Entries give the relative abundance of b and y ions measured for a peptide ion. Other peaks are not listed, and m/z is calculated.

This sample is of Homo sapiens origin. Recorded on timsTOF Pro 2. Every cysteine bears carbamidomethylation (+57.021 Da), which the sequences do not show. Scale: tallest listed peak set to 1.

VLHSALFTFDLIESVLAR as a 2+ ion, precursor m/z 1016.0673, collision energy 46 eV
1) [246.156,0.662] "y2"
2) [350.219,0.909] "b3"
3) [437.251,0.506] "b4"
4) [508.288,0.312] "b5"
5) [621.372,0.688] "b6"
6) [768.440,0.442] "b7"
7) [787.467,0.935] "y7"
8) [869.488,0.325] "b8"
9) [900.551,0.286] "y8"
10) [1015.578,0.870] "y9"
11) [1016.556,1.000] "b9"
12) [1263.694,0.169] "y11"
13) [1410.763,0.377] "y12"
14) [1523.847,0.221] "y13"
15) [1594.884,0.922] "y14"
16) [1681.916,0.403] "y15"

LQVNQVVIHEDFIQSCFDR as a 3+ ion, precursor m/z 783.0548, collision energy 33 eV
1) [242.150,0.227] "b2"
2) [682.388,0.348] "b6"
3) [684.277,1.000] "y5"
4) [711.872,0.909] "b12++"
5) [783.854,0.348] "y12++"
6) [812.336,0.151] "y6"
7) [1003.973,0.576] "y16++"
8) [1053.507,0.758] "y17++"

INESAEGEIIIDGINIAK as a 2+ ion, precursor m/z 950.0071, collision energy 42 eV
1) [331.234,0.424] "y3"
2) [357.177,0.379] "b3"
3) [445.277,0.500] "y4"
4) [515.246,0.758] "b5"
5) [615.382,0.151] "y6"
6) [644.289,0.864] "b6"
7) [701.310,0.167] "b7"
8) [730.409,0.712] "y7"
9) [830.353,0.167] "b8"
10) [843.493,0.197] "y8"
11) [943.437,0.788] "b9"
12) [956.578,1.000] "y9"
13) [1056.521,0.167] "b10"
14) [1069.662,0.379] "y10"
15) [1169.605,0.697] "b11"
16) [1198.704,0.667] "y11"
17) [1255.726,0.545] "y12"
18) [1384.768,0.651] "y13"
19) [1454.737,0.318] "b14"
20) [1542.837,0.151] "y15"

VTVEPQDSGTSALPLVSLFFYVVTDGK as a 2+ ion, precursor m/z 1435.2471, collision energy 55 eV
1) [420.209,1.000] "y4"
2) [519.277,0.327] "y5"
3) [618.346,0.109] "y6"
4) [654.346,0.109] "b6"
5) [769.373,0.109] "b7"
6) [1014.474,0.386] "b10"
7) [1075.546,0.416] "y9"
8) [1101.506,0.555] "b11"
9) [1172.543,0.297] "b12"
10) [1275.662,0.208] "y11"
11) [1285.627,0.248] "b13"
12) [1374.730,0.099] "y12"
13) [1584.867,0.495] "y14"
14) [1594.832,0.238] "b16"
15) [1697.951,0.228] "y15"

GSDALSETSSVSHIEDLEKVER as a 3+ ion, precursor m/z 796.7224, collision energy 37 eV
1) [260.088,0.736] "b3"
2) [331.125,0.341] "b4"
3) [403.230,0.589] "y3"
4) [444.209,0.085] "b5"
5) [531.325,0.318] "y4"
6) [565.806,0.542] "y9++"
7) [634.336,0.202] "y10++"
8) [677.852,0.434] "y11++"
9) [761.331,0.078] "b8"
10) [770.902,0.961] "y13++"
11) [773.452,0.240] "y6"
12) [814.418,0.287] "y14++"
13) [864.942,1.000] "y15++"
14) [929.463,0.233] "y16++"
15) [972.979,0.984] "y17++"
16) [1017.521,0.078] "y8"
17) [1029.521,0.326] "y18++"
18) [1065.040,0.349] "y19++"
19) [1130.605,0.171] "y9"
20) [1354.696,0.109] "y11"
21) [1453.765,0.078] "y12"

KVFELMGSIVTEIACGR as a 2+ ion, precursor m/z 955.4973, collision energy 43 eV
1) [392.171,0.886] "y3"
2) [463.208,0.686] "y4"
3) [504.282,1.000] "b4"
4) [576.292,0.343] "y5"
5) [748.406,0.371] "b6"
6) [805.428,0.286] "b7"
7) [806.383,0.343] "y7"
8) [1018.535,0.314] "y9"
9) [1162.589,0.286] "y11"
10) [1535.756,0.428] "y14"

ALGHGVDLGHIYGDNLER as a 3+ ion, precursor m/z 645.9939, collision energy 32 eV
1) [479.249,0.299] "b10++"
2) [531.289,0.584] "y4"
3) [558.775,0.896] "y9++"
4) [587.286,0.143] "y10++"
5) [646.315,0.532] "y5"
6) [650.326,0.636] "b7"
7) [701.341,0.662] "y12++"
8) [703.337,0.909] "y6"
9) [703.347,0.130] "b14++"
10) [779.386,1.000] "y14++"
11) [820.431,0.338] "b9"
12) [866.400,0.584] "y7"
13) [957.490,0.156] "b10"
14) [979.484,0.182] "y8"
15) [1116.543,0.143] "y9"
16) [1173.565,0.493] "y10"

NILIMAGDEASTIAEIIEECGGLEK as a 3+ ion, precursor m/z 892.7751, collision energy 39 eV
1) [228.134,0.180] "b2"
2) [276.155,0.228] "y2"
3) [341.218,0.982] "b3"
4) [389.239,0.150] "y3"
5) [446.261,0.261] "y4"
6) [454.302,0.448] "b4"
7) [503.282,0.381] "y5"
8) [517.745,0.207] "y9++"
9) [585.343,0.417] "b5"
10) [656.380,0.246] "b6"
11) [663.313,0.393] "y6"
12) [674.327,0.171] "y12++"
13) [713.401,0.129] "b7"
14) [781.393,0.075] "y14++"
15) [792.356,0.276] "y7"
16) [828.428,0.063] "b8"
17) [860.427,0.096] "y16++"
18) [921.398,0.562] "y8"
19) [957.471,0.195] "b9"
20) [1028.508,0.141] "b10"
21) [1034.482,1.000] "y9"
22) [1112.011,0.234] "y21++"
23) [1115.540,0.126] "b11"
24) [1147.566,0.147] "y10"
25) [1168.553,0.159] "y22++"
26) [1216.588,0.105] "b12"
27) [1225.095,0.087] "y23++"
28) [1276.609,0.213] "y11"
29) [1329.672,0.135] "b13"
30) [1347.646,0.339] "y12"
31) [1400.709,0.063] "b14"
32) [1460.730,0.030] "y13"
33) [1529.752,0.039] "b15"
34) [1561.778,0.084] "y14"
35) [1642.836,0.033] "b16"
36) [1648.810,0.114] "y15"

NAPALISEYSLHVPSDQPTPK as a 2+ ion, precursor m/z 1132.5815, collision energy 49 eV
1) [467.261,1.000] "b5"
2) [667.377,0.667] "b7"
3) [1296.658,0.278] "b12"
4) [1305.680,0.708] "y12"
5) [1395.727,0.847] "b13"
6) [1694.838,0.389] "b16"

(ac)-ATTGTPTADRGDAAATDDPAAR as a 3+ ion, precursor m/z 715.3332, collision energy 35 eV
1) [414.246,1.000] "y4"
2) [529.273,0.681] "y5"
3) [629.289,0.556] "b13++"
4) [745.348,0.569] "y7"
5) [835.890,0.542] "y17++"
6) [914.925,0.611] "y19++"
7) [1130.507,0.361] "y12"

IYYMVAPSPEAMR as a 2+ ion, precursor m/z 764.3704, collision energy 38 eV
1) [377.197,0.680] "y3"
2) [440.218,0.680] "b3"
3) [603.292,0.461] "y5"
4) [690.324,0.513] "y6"
5) [787.377,1.000] "y7"
6) [858.414,0.423] "y8"
7) [957.482,0.808] "y9"
8) [1088.523,0.179] "y10"
9) [1251.586,0.487] "y11"

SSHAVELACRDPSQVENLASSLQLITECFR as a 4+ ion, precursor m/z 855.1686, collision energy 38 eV
1) [469.742,0.643] "y7++"
2) [482.218,0.357] "y3"
3) [482.236,0.143] "b5"
4) [533.771,0.800] "y8++"
5) [556.269,0.157] "b10++"
6) [611.261,0.557] "y4"
7) [677.345,1.000] "y11++"
8) [705.825,0.286] "b13++"
9) [712.308,0.886] "y5"
10) [819.389,0.914] "b15++"
11) [825.392,0.386] "y6"
12) [883.910,0.457] "b16++"
13) [938.476,0.186] "y7"
14) [940.931,0.857] "b17++"
15) [955.430,0.343] "b9"
16) [1066.535,0.357] "y8"
17) [1076.508,0.486] "b20++"
18) [1111.531,0.143] "b10"
19) [1179.619,0.314] "y9"
20) [1240.595,0.143] "b23++"
21) [1353.679,0.371] "b25++"
22) [1353.683,0.171] "y11"
23) [1424.720,0.157] "y12"